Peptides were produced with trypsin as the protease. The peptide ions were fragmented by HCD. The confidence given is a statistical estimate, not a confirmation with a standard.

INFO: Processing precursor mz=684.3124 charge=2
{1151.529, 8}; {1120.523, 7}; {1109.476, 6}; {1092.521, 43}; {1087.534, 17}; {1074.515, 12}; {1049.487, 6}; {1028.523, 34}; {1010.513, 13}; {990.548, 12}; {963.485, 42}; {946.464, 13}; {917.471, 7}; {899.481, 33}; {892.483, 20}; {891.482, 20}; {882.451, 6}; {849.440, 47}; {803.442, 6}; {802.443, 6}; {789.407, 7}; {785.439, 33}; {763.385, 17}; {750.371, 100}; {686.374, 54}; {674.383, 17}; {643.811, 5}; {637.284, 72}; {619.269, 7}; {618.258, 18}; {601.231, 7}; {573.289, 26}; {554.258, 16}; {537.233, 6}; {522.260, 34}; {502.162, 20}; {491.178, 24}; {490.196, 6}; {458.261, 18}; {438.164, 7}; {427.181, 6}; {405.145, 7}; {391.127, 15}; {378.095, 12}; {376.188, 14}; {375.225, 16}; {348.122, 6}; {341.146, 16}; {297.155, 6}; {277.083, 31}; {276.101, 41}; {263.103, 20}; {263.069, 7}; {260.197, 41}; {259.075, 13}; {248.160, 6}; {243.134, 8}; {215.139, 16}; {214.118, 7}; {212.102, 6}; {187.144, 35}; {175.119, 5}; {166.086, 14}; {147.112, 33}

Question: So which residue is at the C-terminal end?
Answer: K, lysine.

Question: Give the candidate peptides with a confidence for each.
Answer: GAM[+15.9949]ENVIDM[+15.9949]DLK
Match confidence: secure

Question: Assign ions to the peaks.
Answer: y1 147.112, b3-CH4SO 212.102, internal-NV 214.118, internal-M[+15.9949]E-H2O 259.075, y2 260.197, internal-DM[+15.9949] 263.069, b3 276.101, internal-M[+15.9949]E 277.083, b4-CH4SO 341.146, internal-AM[+15.9949]E 348.122, y3 375.225, internal-DM[+15.9949]D 378.095, internal-M[+15.9949]EN 391.127, b4 405.145, y4-CH4SO 458.261, internal-M[+15.9949]ENV 490.196, internal-IDM[+15.9949]D 491.178, b5-NH3 502.162, y4 522.260, b6-CH4SO 554.258, y5-CH4SO 573.289, b6-NH3 601.231, b6 618.258, y5-H2O 619.269, y5 637.284, y6-CH4SO 686.374, y6 750.371, y7-CH4SO 785.439, y7 849.440, y8-CH4SO 899.481, y8-NH3 946.464, y8 963.485, y9-CH4SO 1028.523, y9-H2O 1074.515, y9 1092.521

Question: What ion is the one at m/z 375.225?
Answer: Ion: y3. m/z: 375.225. Corresponds to the last 3 residues (DLK), charge 1+.

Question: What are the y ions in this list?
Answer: y1, y2, y3, y4, y5, y6, y7, y8 and y9.

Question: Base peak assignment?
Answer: The peak at m/z 750.371 belongs to y6, i.e. the last 6 residues (IDMDLK), charge 1+.